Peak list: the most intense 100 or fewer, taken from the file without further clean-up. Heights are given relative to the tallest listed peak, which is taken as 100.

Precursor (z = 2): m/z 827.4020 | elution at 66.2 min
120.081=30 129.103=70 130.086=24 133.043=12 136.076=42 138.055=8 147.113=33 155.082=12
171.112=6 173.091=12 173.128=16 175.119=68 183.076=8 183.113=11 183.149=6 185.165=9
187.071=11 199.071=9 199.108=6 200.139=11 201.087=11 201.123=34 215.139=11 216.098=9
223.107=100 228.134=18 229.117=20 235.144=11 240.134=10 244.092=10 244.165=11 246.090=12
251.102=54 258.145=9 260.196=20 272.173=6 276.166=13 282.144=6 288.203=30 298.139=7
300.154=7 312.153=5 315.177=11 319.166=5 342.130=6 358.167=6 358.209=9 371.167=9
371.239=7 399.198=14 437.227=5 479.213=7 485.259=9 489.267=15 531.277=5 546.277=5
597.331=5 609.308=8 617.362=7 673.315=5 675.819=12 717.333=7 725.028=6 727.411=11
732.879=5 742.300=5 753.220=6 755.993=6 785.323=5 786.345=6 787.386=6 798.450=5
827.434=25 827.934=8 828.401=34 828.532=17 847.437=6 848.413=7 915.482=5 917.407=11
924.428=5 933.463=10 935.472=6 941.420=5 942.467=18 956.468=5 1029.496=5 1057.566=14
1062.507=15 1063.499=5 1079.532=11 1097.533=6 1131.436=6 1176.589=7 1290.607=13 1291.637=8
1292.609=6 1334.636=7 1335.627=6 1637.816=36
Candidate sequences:
#1 SYIDLENSDKNDLK: 99%
PTMs: none
Chemical formula: C70H112N18O28
Cleavages seen: 9 of 13
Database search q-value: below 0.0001
Protein match: Nocturnin (A0A3Q0KJY7)
Stretches of unproven order: S1-Y2, N7-D9, N11-D12
Ion assignments: 223.107 = a(2) | 129.103 = y(1)-H2O | 251.102 = b(2) | 136.076 = imm Y | 147.113 = y(1) | 130.086 = y(1)-NH3 | 260.196 = y(2) | 1062.507 = y(9) | 489.267 = y(4) | 1290.607 = y(11) | 933.463 = y(8) | 479.213 = b(4) | 617.362 = y(5)

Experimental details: The sample was sourced from Schistosoma mansoni. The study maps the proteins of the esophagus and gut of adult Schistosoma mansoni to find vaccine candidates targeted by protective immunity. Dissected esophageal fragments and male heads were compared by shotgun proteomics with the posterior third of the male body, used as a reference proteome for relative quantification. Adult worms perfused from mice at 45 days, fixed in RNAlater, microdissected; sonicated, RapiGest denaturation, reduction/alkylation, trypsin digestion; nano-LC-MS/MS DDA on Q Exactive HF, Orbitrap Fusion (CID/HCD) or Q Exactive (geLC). Conditions of this sample: material: male posterior third (back end); time: adult, 45 days after mouse infection; sex: male. Proteins were subjected to digestion with trypsin.